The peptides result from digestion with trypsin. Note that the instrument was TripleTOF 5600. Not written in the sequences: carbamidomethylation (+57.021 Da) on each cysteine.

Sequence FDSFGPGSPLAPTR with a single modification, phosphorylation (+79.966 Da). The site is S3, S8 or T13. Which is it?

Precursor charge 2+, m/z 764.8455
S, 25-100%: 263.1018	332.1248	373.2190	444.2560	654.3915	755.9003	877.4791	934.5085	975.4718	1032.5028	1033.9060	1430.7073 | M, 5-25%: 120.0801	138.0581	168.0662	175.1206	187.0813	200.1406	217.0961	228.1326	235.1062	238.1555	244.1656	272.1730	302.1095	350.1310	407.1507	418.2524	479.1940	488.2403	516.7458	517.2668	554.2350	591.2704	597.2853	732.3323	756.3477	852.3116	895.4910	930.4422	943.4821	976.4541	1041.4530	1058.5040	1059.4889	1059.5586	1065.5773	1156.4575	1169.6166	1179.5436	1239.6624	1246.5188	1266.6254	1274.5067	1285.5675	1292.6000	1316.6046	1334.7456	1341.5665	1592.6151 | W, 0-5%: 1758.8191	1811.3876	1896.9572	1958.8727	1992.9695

A fit to b3+ at 350.1310, y9+ at 975.4718 and y10+ at 1032.5028 is obtained with S8 and not with S3. Evidence: y3+ at 373.2190, y4+ at 444.2560 and y6+ at 654.3915. Fits S8. Does not fit T13. The modification is assigned to S8: FDSFGPGS(ph)PLAPTR.

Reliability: 99%
Fragment annotation:
175.1206: y1+ +R
373.2190: y3+ +PT
444.2560: y4+ +A
654.3915: y6+ +PL
975.4718: y9+ +PGS(ph)
488.2403: y9++
1032.5028: y10+ +G
516.7458: y10++
1179.5436: y11+ +F
263.1018: b2+ +FD
350.1310: b3+ +S
554.2350: b5+ +FG
1156.4575: b11+
877.4791: y9-H3PO4+
934.5085: y10-H3PO4+
332.1248: b3-H2O+
479.1940: b4-H2O+
1058.5040: b11-H3PO4+
235.1062: a2+
120.0801: F immonium